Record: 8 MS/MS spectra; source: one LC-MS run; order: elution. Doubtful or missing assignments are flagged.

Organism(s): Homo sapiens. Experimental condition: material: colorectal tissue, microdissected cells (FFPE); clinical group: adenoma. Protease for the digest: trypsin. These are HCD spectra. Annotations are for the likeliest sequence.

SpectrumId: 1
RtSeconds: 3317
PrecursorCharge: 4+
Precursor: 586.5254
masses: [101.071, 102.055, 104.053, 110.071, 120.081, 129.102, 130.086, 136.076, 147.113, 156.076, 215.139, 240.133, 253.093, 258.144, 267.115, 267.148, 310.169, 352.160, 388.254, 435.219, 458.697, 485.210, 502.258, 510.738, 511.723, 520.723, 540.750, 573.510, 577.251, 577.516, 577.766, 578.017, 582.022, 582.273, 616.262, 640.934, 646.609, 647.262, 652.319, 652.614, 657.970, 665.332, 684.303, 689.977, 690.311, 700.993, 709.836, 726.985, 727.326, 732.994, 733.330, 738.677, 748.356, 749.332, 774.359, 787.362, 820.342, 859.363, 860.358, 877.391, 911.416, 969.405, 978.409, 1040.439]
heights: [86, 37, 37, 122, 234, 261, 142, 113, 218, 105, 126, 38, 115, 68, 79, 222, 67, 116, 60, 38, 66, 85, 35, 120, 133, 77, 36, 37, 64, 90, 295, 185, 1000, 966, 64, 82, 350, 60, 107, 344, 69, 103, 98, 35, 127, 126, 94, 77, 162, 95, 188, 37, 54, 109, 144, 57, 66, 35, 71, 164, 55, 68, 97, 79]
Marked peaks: y1 +K = 147.113, y3 +IQ = 388.254, y8^2 = 502.258, y10^2 +YH = 652.319, y10^3 = 435.219, y11^2 +D = 709.836, y12^2 +E = 774.359, y15^3 +RHM = 657.970, y16^3 +E = 700.993, y17^3 +L = 738.677, b5 = 665.332, b8 +MED = 1040.439, b8^2 = 520.723, b15^2 = 978.409, b15^3 = 652.614, b16^3 +I = 690.311, b17^3 +Q = 732.994, y1-H2O = 129.102, y1-NH3 = 130.086, y2-NH3 = 258.144, b8-H2O^2 = 511.723, b15-H2O^2 = 969.405, a1 = 102.055, a2 = 215.139, precursor-H2O^4 = 582.022, precursor-NH3^4 = 582.273, imm. Q = 101.071, imm. M = 104.053, imm. H = 110.071, imm. Y = 136.076, b17^3+i = 733.330
Peptide call: ELERHMEDYHTDRQDIQK
Estimated probability: 0.99
Formula: C97H151N31O35S
Matched intensity: 60%

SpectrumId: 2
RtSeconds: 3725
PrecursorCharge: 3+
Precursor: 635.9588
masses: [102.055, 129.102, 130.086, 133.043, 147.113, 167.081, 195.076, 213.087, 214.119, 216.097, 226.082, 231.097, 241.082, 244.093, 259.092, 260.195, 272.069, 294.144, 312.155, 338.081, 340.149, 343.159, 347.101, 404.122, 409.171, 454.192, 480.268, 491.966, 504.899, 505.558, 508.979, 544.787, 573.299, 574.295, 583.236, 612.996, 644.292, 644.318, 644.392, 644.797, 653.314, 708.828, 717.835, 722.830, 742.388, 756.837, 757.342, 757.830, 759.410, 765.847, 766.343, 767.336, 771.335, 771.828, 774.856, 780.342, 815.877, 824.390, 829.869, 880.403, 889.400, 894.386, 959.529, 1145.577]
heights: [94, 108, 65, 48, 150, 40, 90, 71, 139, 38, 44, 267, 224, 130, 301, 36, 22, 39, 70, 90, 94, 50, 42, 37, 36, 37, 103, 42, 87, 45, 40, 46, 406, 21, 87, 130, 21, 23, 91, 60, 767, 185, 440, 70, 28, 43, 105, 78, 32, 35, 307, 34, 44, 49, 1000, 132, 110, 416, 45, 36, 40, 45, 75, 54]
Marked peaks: y1 +K = 147.113, y2 +L = 260.195, y6 = 759.410, y8 +SI = 959.529, y8^2 = 480.268, y9^2 +E = 544.787, y10^2 +G = 573.299, y11^2 +C[Carbamidomethyl] = 653.314, y12^2 +E = 717.835, y13^2 +N = 774.856, y14^2 +V = 824.390, b2 +EE = 259.092, y1-H2O = 129.102, y1-NH3 = 130.086, y6-NH3 = 742.388, y11-NH3^2 = 644.797, y12-H2O^2 = 708.828, y13-H2O^2 = 765.847, y13-NH3^2 = 766.343, y14-NH3^2 = 815.877, y15-NH3^2 = 880.403, b2-H2O = 241.082, b3-H2O = 340.149, b4-H2O = 454.192, b5-H2O = 583.236, a1 = 102.055, a2 = 231.097, internal VN = 214.119, internal NE-CO = 216.097, internal NE-H2O = 226.082, internal NE = 244.093, internal EVN = 343.159, internal EC[Carbamidomethyl]G = 347.101, internal NEC[Carbamidomethyl] = 404.122, imm. C(cam) = 133.043
Peptide call: EEVNEC[Carbamidomethyl]GESIDRNNLK
Estimated probability: 0.99
Formula: C75H124N24O32S
Matched intensity: 78%

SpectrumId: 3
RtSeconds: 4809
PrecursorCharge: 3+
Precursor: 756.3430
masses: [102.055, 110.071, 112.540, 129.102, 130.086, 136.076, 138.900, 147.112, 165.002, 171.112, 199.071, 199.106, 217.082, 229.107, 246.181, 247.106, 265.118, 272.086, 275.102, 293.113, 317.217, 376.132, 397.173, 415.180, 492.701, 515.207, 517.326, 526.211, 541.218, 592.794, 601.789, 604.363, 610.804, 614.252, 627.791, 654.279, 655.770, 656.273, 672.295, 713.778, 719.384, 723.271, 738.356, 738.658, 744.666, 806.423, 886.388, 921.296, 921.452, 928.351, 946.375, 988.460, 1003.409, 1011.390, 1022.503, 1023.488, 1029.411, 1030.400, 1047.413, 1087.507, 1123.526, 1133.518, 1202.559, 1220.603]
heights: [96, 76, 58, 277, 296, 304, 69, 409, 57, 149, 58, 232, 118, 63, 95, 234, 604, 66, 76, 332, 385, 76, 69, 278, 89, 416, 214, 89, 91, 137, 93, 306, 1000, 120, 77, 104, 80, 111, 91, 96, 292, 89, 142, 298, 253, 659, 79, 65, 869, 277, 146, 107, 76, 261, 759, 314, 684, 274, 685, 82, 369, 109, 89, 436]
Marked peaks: y1 +K = 147.112, y2 +V = 246.181, y3 +A = 317.217, y5 +SI = 517.326, y6 +S = 604.363, y7 +D = 719.384, y8 +S = 806.423, y9 +D = 921.452, y10 +T = 1022.503, y11 +T = 1123.526, y12 +P = 1220.603, y12^2 = 610.804, b2 +EY = 293.113, b5 +IEH = 672.295, b7 +C[Carbamidomethyl]N = 946.375, b8 +T = 1047.413, y1-H2O = 129.102, y1-NH3 = 130.086, y12-H2O^2 = 601.789, b2-H2O = 275.102, b5-H2O = 654.279, b7-H2O = 928.351, b8-H2O = 1029.411, b8-NH3 = 1030.400, b8-H2O^2 = 515.207, b10-H2O^2 = 614.252, a1 = 102.055, a2 = 265.118, internal AV = 171.112, internal TD-H2O = 199.071, internal TP = 199.106, internal TD = 217.082, internal PTTD = 415.180, imm. H = 110.071, imm. Y = 136.076
Peptide call: EYIEHC[Carbamidomethyl]NTPTTDSDSSIAVK
Estimated probability: 0.99
Formula: C94H147N25O38S
Matched intensity: 77%

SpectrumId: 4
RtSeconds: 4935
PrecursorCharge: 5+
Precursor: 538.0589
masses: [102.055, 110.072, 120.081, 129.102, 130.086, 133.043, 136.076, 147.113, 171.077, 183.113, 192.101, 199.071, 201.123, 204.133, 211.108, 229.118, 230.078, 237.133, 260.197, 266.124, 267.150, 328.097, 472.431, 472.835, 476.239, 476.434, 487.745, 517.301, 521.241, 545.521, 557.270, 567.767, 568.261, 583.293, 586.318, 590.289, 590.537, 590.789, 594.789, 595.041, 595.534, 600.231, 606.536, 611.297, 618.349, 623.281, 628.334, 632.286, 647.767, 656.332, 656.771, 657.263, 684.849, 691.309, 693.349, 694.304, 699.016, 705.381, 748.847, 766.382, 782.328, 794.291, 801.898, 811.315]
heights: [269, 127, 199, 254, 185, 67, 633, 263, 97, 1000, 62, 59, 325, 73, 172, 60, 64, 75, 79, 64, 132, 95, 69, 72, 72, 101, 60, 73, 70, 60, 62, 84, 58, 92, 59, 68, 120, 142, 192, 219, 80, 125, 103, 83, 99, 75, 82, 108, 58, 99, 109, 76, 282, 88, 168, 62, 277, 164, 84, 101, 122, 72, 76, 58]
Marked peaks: y1 +K = 147.113, y2 +I = 260.197, y4 +YY = 586.318, y11^2 = 684.849, y12^2 +Y = 766.382, y13^2 +A = 801.898, y16^3 +HLN = 656.332, y18^3 +GA = 699.016, b2 +EV = 229.118, y1-H2O = 129.102, y1-NH3 = 130.086, b2-H2O = 211.108, b13-H2O^2 = 694.304, a1 = 102.055, a2 = 201.123, internal GAH = 266.124, imm. H = 110.072, imm. Y = 136.076
Peptide call: EVESM[Oxidation]GAHLNAYSTREHTAYYIK
Estimated probability: 0.90
Formula: C117H176N32O39S
Matched intensity: 39%

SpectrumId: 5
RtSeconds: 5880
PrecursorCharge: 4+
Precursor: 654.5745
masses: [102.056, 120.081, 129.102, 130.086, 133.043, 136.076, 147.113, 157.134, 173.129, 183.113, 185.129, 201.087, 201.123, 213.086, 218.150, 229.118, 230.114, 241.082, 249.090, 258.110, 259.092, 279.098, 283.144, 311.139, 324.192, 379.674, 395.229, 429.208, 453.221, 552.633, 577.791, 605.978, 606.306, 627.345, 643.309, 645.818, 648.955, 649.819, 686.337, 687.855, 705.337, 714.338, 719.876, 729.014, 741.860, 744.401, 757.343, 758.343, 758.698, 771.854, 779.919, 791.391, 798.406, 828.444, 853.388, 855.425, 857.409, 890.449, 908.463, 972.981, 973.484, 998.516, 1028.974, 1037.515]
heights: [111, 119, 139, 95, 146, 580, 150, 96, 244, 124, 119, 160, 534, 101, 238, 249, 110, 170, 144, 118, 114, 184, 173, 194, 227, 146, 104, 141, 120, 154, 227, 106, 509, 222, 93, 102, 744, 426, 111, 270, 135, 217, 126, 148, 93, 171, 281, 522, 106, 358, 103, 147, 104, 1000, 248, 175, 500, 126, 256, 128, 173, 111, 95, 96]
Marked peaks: y1 +K = 147.113, y2 +A = 218.150, y13^2 = 687.855, y14^2 +L = 744.401, y15^2 +A = 779.919, y16^2 +P = 828.444, y16^3 = 552.633, y17^2 +C[Carbamidomethyl] = 908.463, y17^3 = 605.978, y18^2 +E = 972.981, y21^3 +AEE = 758.698, b2 +EV = 229.118, y1-H2O = 129.102, y1-NH3 = 130.086, y5-H2O = 429.208, b3-H2O = 324.192, b4-H2O = 395.229, a1 = 102.056, a2 = 201.123, imm. C(cam) = 133.043, y18^2+i = 973.484
Peptide call: EVLAEEEC[Carbamidomethyl]PALGTQERLSRGGDAK
Estimated probability: 0.90
Formula: C107H179N33O41S
Matched intensity: 34%

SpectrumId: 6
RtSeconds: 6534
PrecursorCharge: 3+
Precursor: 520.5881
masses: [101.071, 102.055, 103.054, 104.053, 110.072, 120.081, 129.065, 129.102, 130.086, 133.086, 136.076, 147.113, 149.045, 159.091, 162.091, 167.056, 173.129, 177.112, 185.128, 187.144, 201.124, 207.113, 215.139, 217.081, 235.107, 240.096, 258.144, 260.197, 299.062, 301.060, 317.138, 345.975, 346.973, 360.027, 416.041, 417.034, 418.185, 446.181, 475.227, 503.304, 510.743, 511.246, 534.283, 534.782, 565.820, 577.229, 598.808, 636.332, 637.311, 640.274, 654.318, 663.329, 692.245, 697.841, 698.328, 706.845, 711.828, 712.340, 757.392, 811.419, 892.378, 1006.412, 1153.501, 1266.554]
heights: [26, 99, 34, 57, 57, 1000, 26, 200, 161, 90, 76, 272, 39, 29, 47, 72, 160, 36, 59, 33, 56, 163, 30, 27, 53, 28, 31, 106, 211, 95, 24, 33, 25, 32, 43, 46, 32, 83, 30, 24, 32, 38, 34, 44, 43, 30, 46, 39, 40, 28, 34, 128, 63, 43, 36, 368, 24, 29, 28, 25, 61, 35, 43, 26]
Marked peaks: y1 +K = 147.113, y2 +L = 260.197, y5 +NN[Deamidated]F = 636.332, y8^2 +QRF = 534.283, y9^2 +E = 598.808, y10^2 +E = 663.329, y11^2 +S = 706.845, b2 +FS = 235.107, b9 = 1153.501, y1-H2O = 129.102, y1-NH3 = 130.086, y10-H2O^2 = 654.318, y11-H2O^2 = 697.841, a2 = 207.113, internal SE = 217.081, imm. Q = 101.071, imm. E = 102.055, imm. F = 120.081, y8^2+i = 534.782
Peptide call: FSEEQRFNN[Deamidated]FLK
Estimated probability: 0.50
Other contenders: FSEEQRFN[Deamidated]NFLK (0.45)

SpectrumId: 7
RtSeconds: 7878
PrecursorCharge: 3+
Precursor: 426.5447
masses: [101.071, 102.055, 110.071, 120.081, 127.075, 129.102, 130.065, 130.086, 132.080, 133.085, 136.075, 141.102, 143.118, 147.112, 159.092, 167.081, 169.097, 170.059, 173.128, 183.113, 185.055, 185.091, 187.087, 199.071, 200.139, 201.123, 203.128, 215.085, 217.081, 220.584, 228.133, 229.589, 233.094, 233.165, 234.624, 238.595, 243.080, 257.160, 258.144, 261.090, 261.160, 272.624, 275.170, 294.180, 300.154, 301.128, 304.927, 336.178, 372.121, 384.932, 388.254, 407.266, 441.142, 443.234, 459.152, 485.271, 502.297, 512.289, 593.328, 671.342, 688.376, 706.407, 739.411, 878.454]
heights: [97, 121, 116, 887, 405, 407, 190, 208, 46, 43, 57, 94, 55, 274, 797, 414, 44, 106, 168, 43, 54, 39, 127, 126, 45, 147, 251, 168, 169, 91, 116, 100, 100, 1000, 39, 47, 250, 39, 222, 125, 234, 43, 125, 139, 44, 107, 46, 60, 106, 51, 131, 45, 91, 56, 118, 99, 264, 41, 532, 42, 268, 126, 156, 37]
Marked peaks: y1 +K = 147.112, y2 +Q = 275.170, y3 +L = 388.254, y4 +N = 502.297, y5 +W = 688.376, b2 +EM = 261.090, y1-H2O = 129.102, y1-NH3 = 130.086, y2-H2O = 257.160, y2-NH3 = 258.144, y4-NH3 = 485.271, y5-NH3^2 = 336.178, b2-H2O = 243.080, b3-H2O = 372.121, b4-H2O = 459.152, a1 = 102.055, a2 = 233.094, imm. Q = 101.071, imm. W = 159.092
Peptide call: EMESIWNLQK
Estimated probability: 0.99
Formula: C56H88N14O18S
Matched intensity: 35%

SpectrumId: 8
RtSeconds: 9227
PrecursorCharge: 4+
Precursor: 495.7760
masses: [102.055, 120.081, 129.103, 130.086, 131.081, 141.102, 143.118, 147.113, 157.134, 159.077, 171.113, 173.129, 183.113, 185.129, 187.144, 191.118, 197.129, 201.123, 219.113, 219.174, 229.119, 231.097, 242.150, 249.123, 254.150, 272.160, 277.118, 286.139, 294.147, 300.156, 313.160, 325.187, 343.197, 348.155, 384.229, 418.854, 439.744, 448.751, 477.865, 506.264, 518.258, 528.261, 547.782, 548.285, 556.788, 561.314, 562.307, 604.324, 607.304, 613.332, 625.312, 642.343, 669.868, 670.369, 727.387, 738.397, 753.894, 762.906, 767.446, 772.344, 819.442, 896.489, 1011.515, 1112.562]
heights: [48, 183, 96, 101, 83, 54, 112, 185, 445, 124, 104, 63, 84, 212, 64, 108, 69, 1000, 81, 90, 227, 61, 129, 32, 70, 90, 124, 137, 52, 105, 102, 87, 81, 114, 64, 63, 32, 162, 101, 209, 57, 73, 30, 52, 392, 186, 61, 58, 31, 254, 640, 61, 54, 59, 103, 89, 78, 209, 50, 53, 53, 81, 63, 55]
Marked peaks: y1 +K = 147.113, y3^2 +VV = 173.129, y6 +HER = 767.446, y6^2 = 384.229, y7 +E = 896.489, y7^2 = 448.751, y8 +N[Deamidated] = 1011.515, y8^2 = 506.264, y9 +T = 1112.562, y9^2 = 556.788, y10^2 +L = 613.332, y11^2 +L = 669.868, y12^2 +D = 727.387, y13^2 +A = 762.906, y14^2 +I = 819.442, b2 +AL = 185.129, b3 +S = 272.160, b4 +A = 343.197, b7 +IAD = 642.343, y1-H2O = 129.103, y1-NH3 = 130.086, y7-H2O^2 = 439.744, y9-H2O^2 = 547.782, y9-NH3^2 = 548.285, y10-H2O^2 = 604.324, y13-H2O^2 = 753.894, b3-H2O = 254.150, b4-H2O = 325.187, a2 = 157.134, internal SA-CO = 131.081, internal SA = 159.077, internal LS-H2O = 183.113, internal LS = 201.123, internal DL = 229.119, internal IAD = 300.156, imm. E = 102.055, y11^2+i = 670.369
Peptide call: ALSAIADLLTN[Deamidated]EHERVVK
Estimated probability: 0.99
Formula: C86H146N24O29
Matched intensity: 64%